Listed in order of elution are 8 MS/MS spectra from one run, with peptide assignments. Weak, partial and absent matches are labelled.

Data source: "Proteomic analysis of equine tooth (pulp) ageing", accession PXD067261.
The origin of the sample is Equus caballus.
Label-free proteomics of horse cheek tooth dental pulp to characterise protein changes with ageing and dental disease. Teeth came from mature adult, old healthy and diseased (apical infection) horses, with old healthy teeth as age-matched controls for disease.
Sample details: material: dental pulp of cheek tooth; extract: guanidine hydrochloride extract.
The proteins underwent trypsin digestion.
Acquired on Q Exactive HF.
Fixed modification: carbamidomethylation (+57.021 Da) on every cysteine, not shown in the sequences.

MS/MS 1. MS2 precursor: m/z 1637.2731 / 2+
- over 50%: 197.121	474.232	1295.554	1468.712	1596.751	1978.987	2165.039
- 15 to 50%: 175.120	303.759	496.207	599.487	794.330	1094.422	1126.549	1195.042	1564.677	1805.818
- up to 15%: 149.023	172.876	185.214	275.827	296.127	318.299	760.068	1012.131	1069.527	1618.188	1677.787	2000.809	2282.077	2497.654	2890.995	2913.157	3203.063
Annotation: y1+ at 175.120; y4+ at 474.232; internal P(ox)P(ox)GPD at 496.207; y11+ at 1069.527; y12+ at 1126.549; b27++ at 1195.042; b14+ at 1295.554; y16+ at 1468.712; b17+ at 1564.677; y18+ at 1596.751; b18+ at 1677.787; b20+ at 1805.818; y22+ at 1978.987; y24+ at 2165.039
Peptide: GP(ox)SGP(ox)P(ox)GPDGNKGEP(ox)GVLGAP(ox)GTAGPSGPSGLP(ox)GER (0.10); GP(ox)SGPP(ox)GP(ox)DGNKGEP(ox)GVLGAP(ox)GTAGPSGPSGLP(ox)GER (0.10); GPSGP(ox)P(ox)GP(ox)DGNKGEP(ox)GVLGAP(ox)GTAGPSGPSGLP(ox)GER (0.10)
These differ only in where the modification sits.

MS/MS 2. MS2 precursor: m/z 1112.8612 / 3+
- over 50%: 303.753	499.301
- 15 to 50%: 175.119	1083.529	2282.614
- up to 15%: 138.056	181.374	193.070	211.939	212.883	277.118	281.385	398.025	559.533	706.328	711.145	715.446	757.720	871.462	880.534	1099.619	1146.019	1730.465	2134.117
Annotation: y1+ at 175.119; b2+ at 277.118; y4+ at 499.301; y8+ at 871.462; b11+ at 1083.529
Peptide: FEAGQSHAGVVQYSHNQMQEHVGLSDPNIR with an M+1 precursor (0.40); FEAGQSHAGVVQYSHN(deam)QMQEHVGLSDPNIR (0.10)
The 1 Da shift has two readings: isotope or deamidation.

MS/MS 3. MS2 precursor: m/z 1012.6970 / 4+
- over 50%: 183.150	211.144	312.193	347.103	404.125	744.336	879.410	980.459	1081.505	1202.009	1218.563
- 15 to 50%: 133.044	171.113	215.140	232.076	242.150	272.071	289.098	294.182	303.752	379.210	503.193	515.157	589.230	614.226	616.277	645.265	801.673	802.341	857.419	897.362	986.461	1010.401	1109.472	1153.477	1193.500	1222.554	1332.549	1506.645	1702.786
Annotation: immonium C(cam) at 133.044; internal PI-CO at 183.150; internal PI at 211.144; internal IT at 215.140; internal CA at 232.076; b2+ at 242.150; internal QC at 289.098; internal PIT-H2O at 294.182; internal PIT at 312.193; internal CAD at 347.103; y3+ at 379.210; internal CQD at 404.125; internal CQDV at 503.193; b5+ at 645.265; b6+ at 744.336; y22+++ at 801.673; b7+ at 857.419; y9+ at 879.410; y10+ at 980.459; b8+ at 986.461; y11+ at 1081.505; y21++ at 1153.477; y22-NH3++ at 1193.500; y22++ at 1202.009; y12+ at 1218.563; b11+ at 1332.549; y14+ at 1506.645; y16+ at 1702.786
Peptide: IQCQDVLECADPITPPGECCPVCQHTTGGGNTNFGR with an M+2 precursor (0.90)
Mods: only the fixed ones
Matched intensity: 80%
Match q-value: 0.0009
Protein match: Collagen type V alpha 2 chain (COL5A2, A0A9L0RVK7)
Residues: 69-104
Organism: Equus caballus
Order not shown by the fragments: I1-Q2, C3-D5, C9-D11, P12-T14, P16-C20, P21-V22, C23-Q24, G28-N33, F34-R36

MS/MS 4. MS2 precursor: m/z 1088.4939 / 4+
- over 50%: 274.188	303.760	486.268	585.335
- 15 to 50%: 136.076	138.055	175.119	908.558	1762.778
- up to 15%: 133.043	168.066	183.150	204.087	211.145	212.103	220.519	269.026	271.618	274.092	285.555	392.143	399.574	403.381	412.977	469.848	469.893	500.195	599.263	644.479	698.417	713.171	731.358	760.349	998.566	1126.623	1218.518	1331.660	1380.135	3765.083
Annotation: immonium C(cam) at 133.043; immonium Y at 136.076; y1+ at 175.119; internal PL-CO at 183.150; internal PL at 211.145; internal NP at 212.103; y2+ at 274.188; y4+ at 486.268; internal PCNQ at 500.195; y5+ at 585.335; internal PCNQV at 599.263; y6+ at 698.417; y8+ at 908.558; b11+ at 1218.518; b16+ at 1762.778
Peptide: VRAEGQSCESNPNLGYPCNQVMLSCCEGEDPLIVPDVR with an M+1 precursor (0.55)

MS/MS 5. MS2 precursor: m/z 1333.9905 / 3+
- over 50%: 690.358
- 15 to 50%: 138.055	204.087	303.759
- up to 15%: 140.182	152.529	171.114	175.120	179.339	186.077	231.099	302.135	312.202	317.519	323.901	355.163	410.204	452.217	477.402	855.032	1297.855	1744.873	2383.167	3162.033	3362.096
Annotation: y1+ at 175.120; b2+ at 231.099; b3+ at 302.135; internal PQE at 355.163; internal PQEP at 452.217; y6+ at 690.358
Peptide: TEAPTPASATPQEPWPGPTTPSPTSRPPWAVDPAFAER with an M+2 precursor (0.60)

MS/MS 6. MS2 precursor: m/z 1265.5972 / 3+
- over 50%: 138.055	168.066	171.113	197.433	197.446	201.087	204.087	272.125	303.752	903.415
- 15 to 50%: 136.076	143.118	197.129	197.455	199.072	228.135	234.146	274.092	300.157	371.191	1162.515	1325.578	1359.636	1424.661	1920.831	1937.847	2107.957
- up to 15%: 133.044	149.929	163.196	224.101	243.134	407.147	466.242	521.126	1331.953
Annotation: immonium Y at 136.076; a2+ at 143.118; b2+ at 171.113; y2+ at 234.146; internal AEA at 272.125; b3+ at 300.157; b4+ at 371.191; y8+ at 903.415; y11+ at 1162.515; y12+ at 1325.578; y13+ at 1424.661; y17-NH3+ at 1920.831; y17+ at 1937.847; y19+ at 2107.957
Peptide: VAEALESEGLMAEEVQAVQQQEVYGAMPRDEGDSK with an M+1 precursor (0.90)
Mods: none
Matched intensity: 39%
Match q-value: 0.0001
Protein match: Spectrin alpha chain, non-erythrocytic 1 (SPTAN1, A0A3Q2LB26)
Residues: 1153-1187
Organism: Equus caballus
Order not shown by the fragments: V1-A2, L5-Q16, A17-V18, Q19-E22, G25-M27, P28-D33, S34-K35

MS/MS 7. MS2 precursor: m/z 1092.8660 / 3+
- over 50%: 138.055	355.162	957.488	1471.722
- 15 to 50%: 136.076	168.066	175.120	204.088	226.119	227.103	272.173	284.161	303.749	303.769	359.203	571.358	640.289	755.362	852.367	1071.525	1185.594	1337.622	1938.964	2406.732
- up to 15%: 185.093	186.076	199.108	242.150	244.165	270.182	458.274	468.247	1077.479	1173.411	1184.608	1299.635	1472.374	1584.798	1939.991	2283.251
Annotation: y1+ at 175.120; y2+ at 272.173; internal VSP at 284.161; internal PEQ at 355.162; y3+ at 359.203; y4+ at 458.274; internal IPEQ at 468.247; y5+ at 571.358; b5+ at 640.289; b7+ at 852.367; y8+ at 957.488; y9+ at 1071.525; b9+ at 1077.479; y10+ at 1184.608; y11+ at 1299.635; b11+ at 1337.622; y13+ at 1471.722; y14+ at 1584.798; y17+ at 1938.964
Peptide: M(ox)QHLNPDPQFIPEQITADINPECLVSPR with an M+1 precursor (0.90)
Mods: oxidation on M1
Matched intensity: 51%
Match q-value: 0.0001
Protein match: FERM domain containing kindlin 2 (FERMT2, A0A9L0S7S8)
Residues: 576-603
Organism: Equus caballus
Order not shown by the fragments: M1-N5, P6-D7, P8-Q9, F10-I11, P12-Q14, T16-A17, P21-C23

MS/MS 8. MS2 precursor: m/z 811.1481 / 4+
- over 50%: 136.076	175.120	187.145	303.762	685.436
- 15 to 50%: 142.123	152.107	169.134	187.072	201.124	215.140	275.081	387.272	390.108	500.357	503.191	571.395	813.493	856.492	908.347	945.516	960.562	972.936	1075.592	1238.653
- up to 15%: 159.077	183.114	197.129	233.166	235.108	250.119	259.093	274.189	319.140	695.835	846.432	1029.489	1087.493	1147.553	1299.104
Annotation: y1+ at 175.120; a2+ at 187.145; b2-H2O+ at 197.129; b2+ at 215.140; y17++ at 972.936; y18++ at 1029.489; y10+ at 1087.493; y20++ at 1147.553
Peptide: LTGFNIWDHVLSNEEIRETGGAESCHIR with an M+1 precursor (0.60)